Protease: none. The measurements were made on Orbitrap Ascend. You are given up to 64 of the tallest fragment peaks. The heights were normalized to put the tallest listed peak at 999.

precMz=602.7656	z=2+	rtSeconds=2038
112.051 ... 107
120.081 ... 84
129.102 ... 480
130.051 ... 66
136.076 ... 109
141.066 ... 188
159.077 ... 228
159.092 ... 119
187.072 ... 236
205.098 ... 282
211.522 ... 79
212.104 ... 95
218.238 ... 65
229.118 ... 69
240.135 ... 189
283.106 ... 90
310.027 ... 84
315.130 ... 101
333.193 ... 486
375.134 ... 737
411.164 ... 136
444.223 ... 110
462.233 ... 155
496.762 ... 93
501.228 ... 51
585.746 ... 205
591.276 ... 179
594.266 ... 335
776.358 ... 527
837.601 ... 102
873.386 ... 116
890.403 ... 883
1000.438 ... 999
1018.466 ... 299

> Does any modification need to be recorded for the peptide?
No modifications to list.

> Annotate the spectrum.
159.077 (a2) | 159.092 (imm W) | 187.072 (b2) | 205.098 (y1) | 315.130 (b3) | 333.193 (y2) | 411.164 (b4-H2O) | 444.223 (y3-H2O) | 462.233 (y3) | 591.276 (y4) | 776.358 (y6) | 890.403 (y7) | 1000.438 (b9) | 1018.466 (y8)

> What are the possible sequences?
GEQNGQEEKW (prob. 99%)